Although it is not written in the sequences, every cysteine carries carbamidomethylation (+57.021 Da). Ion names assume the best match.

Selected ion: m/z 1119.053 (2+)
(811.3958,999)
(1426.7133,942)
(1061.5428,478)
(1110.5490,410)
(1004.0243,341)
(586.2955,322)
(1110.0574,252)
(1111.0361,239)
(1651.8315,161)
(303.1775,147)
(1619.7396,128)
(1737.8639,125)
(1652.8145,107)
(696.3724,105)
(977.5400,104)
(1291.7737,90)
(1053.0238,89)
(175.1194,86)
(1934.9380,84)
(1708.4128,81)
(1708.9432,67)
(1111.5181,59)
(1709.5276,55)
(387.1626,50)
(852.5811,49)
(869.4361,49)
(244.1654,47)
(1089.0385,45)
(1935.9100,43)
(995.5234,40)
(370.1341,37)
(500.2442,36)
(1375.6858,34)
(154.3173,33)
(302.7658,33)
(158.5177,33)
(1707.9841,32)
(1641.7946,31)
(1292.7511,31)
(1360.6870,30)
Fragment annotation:
  175.1194 y1
  303.1775 y2
  586.2955 y5
  1426.7133 y12
  1737.8639 y15
  869.4361 y15^2+
  1004.0243 y17^2+
  1061.5428 y18^2+
  387.1626 b3
  500.2442 b4
  696.3724 b6
  811.3958 b7
  1651.8315 b14
  1934.9380 b17
  995.5234 y17-NH3^2+
  1053.0238 y18-NH3^2+
  370.1341 b3-NH3
  1110.0574 p-H2O^2+
  1110.5490 p-NH3^2+
Best hit: DDRIPVDHNLALYEGPEQR (0.99)
Intensity explained: 78%
Cleavages seen: 9 of 18
Observed mass: 2236.091 Da
Residues the ladder does not order: P5-V6, H8-E14, G15-E17

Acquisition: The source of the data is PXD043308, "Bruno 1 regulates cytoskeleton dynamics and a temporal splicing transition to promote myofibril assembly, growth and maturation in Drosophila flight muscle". The sample under study is from Drosophila melanogaster. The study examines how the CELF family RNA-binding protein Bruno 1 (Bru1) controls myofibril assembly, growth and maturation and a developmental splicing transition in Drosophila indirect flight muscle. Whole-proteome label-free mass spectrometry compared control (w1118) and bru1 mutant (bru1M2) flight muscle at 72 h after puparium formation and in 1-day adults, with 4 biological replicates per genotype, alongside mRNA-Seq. The sample: material: flight muscle. Proteolysis: trypsin. These are HCD spectra acquired on Q Exactive HF.